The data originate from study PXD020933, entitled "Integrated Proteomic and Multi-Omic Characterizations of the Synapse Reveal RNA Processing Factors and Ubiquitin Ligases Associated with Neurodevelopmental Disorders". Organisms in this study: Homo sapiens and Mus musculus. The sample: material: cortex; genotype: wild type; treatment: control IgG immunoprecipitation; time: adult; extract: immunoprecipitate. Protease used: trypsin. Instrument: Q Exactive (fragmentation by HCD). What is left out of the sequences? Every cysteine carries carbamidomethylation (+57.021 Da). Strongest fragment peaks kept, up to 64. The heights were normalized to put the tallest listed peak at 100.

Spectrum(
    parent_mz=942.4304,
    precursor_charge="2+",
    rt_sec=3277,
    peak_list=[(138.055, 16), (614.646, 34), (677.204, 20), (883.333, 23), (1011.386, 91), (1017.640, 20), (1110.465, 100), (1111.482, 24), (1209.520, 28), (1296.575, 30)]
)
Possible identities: {"VTQGTTSVVQS(+27.99)FNRGDC": "long shot, 35%", "something else": "likely, 65%"}
Precursor neutral mass: 1882.846 Da
Fragment matches: 883.33 (y7+), 1011.39 (y8+), 1110.47 (y9+), 1209.52 (y10+), 1296.58 (y11+)